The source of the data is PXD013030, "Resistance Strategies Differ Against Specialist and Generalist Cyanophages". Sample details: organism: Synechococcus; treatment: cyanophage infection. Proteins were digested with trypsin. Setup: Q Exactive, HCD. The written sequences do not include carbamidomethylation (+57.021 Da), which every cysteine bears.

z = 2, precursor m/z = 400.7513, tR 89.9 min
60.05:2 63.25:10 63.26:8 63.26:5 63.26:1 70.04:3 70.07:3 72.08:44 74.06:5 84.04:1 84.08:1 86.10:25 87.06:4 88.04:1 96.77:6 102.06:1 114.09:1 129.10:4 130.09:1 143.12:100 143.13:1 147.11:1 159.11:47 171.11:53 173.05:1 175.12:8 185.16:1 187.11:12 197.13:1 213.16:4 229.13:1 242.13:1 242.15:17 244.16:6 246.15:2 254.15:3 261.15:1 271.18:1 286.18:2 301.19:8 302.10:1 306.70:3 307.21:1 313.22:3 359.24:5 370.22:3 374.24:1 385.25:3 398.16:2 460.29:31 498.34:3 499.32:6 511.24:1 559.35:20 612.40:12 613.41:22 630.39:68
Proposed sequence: AVAVTLAR
ID confidence: 0.99
Modifications: none; Elemental formula: C35H65N11O10; Precursor error: -4.4 ppm; Matched intensity: 65%; Cleavages seen: 6 of 7; Neutral mass: 799.488 Da
Peak assignments: a2 (143.12), y6 (630.39), b2 (171.11), immonium V (72.08), y4 (460.29), immonium L/I (86.10), y5 (559.35), b3 (242.15), y1 (175.12), immonium T (74.06), y3 (359.24), y6-H2O^2 (306.70), y2 (246.15), y2-NH3 (229.13), y5-H2O^2 (271.18)